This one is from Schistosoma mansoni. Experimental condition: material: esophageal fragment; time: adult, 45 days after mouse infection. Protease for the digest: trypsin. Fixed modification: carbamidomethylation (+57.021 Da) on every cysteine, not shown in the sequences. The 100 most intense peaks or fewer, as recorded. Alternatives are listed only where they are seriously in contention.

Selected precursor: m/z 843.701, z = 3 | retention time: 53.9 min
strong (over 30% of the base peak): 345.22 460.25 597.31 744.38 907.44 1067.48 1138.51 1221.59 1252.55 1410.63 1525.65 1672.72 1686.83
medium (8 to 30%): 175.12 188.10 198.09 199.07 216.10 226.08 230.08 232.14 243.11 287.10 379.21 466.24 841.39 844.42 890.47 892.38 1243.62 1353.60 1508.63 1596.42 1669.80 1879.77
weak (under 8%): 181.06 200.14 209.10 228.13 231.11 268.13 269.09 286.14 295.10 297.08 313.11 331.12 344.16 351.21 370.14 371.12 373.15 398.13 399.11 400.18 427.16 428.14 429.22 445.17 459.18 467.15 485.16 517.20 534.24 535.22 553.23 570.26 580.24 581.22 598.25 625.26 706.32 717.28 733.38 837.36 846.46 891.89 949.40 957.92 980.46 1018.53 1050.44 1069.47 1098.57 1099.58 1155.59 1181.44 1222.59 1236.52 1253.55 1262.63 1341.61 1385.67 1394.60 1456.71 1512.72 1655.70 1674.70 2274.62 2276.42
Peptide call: NTNDGLNQFDGTNACYFHDLGR
Posterior probability: 99%
PTMs: only the fixed ones
Bonds covered: 16 of 21
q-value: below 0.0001
Measured neutral mass: 2528.081 Da
Residues the ladder does not order: N1-T2, N3-D4, G5-L6, N7-Q8, G21-R22
Fragment assignments:
188.10: a2
198.09: b2-H2O
199.07: b2-NH3
200.14: int(LN-CO)
216.10: b2
228.13: int(LN)
230.08: int(ND)
232.14: y2
243.11: int(NQ)
286.14: int(DGL)
287.10: int(NDG)
313.11: b3-NH3
331.12: int(TND)
344.16: int(GTNA)
345.22: y3
400.18: int(NDGL)
427.16: b4-H2O
428.14: b4-NH3
445.17: b4
460.25: y4
485.16: b5-NH3
534.24: y8^2
597.31: y5
598.25: b6-NH3
744.38: y6
891.89: y15-H2O^2
892.38: y15-NH3^2
907.44: y7
949.40: y16-NH3^2
957.92: y16^2
1050.44: y8-NH3
1067.48: y8
1138.51: y9
1252.55: y10
1253.55: y10+i
1353.60: y11
1410.63: y12
1508.63: y13-NH3
1525.65: y13
1655.70: y14-NH3
1672.72: y14